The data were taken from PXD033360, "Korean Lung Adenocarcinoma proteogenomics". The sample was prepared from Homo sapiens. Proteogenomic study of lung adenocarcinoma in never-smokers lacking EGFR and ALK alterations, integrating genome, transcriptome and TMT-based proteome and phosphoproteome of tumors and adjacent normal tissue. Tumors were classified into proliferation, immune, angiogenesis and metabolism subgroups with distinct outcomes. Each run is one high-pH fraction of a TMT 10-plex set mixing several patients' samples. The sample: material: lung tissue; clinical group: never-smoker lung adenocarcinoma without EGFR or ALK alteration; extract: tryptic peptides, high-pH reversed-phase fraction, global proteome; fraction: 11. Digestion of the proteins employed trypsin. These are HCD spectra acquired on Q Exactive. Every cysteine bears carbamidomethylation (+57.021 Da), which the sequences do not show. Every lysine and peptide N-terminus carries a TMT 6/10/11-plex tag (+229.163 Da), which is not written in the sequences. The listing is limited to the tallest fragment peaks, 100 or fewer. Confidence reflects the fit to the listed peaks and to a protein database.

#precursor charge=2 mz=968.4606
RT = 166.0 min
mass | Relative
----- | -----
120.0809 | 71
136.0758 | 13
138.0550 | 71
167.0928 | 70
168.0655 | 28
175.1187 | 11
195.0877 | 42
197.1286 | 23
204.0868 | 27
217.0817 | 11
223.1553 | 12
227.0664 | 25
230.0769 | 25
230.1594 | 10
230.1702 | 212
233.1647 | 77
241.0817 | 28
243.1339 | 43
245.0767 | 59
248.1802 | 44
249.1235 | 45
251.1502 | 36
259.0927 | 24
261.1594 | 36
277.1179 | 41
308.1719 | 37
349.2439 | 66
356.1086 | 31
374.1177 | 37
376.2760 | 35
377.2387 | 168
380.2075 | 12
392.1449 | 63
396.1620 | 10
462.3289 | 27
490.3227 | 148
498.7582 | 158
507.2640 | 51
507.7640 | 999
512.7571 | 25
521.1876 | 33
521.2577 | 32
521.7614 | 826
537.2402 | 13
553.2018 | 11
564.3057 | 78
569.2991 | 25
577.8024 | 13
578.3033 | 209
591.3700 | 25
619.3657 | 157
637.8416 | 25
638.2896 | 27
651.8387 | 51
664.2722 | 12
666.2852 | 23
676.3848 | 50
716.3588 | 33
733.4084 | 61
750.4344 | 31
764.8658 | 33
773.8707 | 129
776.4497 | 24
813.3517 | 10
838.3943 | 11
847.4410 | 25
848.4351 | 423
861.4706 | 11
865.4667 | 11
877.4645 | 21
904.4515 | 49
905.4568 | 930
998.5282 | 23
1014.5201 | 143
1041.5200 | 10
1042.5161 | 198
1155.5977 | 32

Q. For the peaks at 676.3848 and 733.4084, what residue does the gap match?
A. The gap is 57.0236, which matches glycine (G), residue mass 57.0215.

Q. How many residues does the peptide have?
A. Peptide length = 15 residues.

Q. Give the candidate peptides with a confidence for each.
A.
1) FIEGGDGHLFEDEEI (prob. 99%)

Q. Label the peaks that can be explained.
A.
b1+: 377.2387
b2+: 490.3227
b3+: 619.3657
b4+: 676.3848
b5+: 733.4084
b6+: 848.4351
b7+: 905.4568
b8+: 1042.5161
b8++: 521.7614
b9+: 1155.5977
b9++: 578.3033
b10++: 651.8387
b11++: 716.3588
b12++: 773.8707
b13++: 838.3943
y2-H2O+: 243.1339
b8-H2O++: 512.7571
b9-H2O++: 569.2991
b12-H2O++: 764.8658
a1+: 349.2439
a2+: 462.3289
a3+: 591.3700
a7+: 877.4645
a8+: 1014.5201
int GH-CO: 167.0928
int GH: 195.0877
int ED-CO: 217.0817
int HL-CO: 223.1553
int ED-H2O: 227.0664
int GGD: 230.0769
int LF-CO: 233.1647
int EE-H2O: 241.0817
int ED: 245.0767
int FE-CO: 249.1235
int HL: 251.1502
int EE: 259.0927
int LF: 261.1594
int FE: 277.1179
int GHL: 308.1719
int EDE-H2O: 356.1086
int EDE: 374.1177
int FED: 392.1449
int FEDE: 521.1876
imm F: 120.0809
cleaved tag: 230.1702

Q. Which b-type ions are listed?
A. b1, b2, b3, b4, b5, b6, b7, b8, b9, b10, b11, b12 and b13.

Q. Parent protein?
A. Periostin (POSTN, Q15063), residues 790 to 804.

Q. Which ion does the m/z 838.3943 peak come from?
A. The identity of the m/z 838.3943 peak is b13++: the first 13 residues (FIEGGDGHLFEDE), charge 2+.